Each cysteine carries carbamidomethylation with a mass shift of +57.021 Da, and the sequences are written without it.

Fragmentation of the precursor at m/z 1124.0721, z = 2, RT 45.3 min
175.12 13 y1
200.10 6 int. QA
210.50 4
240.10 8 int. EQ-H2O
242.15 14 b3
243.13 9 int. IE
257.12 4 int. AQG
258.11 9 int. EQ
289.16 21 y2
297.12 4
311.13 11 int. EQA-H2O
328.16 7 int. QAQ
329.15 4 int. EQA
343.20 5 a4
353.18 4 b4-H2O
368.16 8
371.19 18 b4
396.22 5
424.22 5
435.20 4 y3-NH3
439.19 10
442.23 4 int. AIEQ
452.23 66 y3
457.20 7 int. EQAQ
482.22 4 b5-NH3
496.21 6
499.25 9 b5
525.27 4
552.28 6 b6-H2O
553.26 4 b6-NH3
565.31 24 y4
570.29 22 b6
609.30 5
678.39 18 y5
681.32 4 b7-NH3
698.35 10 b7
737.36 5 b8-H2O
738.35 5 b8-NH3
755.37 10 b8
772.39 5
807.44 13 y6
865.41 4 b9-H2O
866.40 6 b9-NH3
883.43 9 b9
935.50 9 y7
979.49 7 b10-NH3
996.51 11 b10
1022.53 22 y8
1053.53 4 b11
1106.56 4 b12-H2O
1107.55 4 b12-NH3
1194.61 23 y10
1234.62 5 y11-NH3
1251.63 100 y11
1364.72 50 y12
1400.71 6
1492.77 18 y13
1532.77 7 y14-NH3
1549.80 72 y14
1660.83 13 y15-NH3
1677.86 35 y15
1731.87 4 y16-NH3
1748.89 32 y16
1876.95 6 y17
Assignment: GAIEQAQGQLGATSQELIYNR (prob. 99%)
Theoretical neutral mass: 2246.1291 Da | Protein: Sll0180 protein (sll0180, Q55776) | Position in protein: 266-286 | Protein's organism: Synechocystis sp.

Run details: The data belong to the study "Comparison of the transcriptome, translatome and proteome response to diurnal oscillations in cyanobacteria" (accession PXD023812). The sample was sourced from Synechocystis sp. PCC 6803 substr. GT-I. Experimental condition: strain: PCC 6803 substrain GT-I; material: cells; medium: BG-11; setting: turbidostat photobioreactor, artificial day-night light regime, 7% CO2. Proteins were subjected to digestion with trypsin. Fragmentation: HCD; instrument: Q Exactive HF.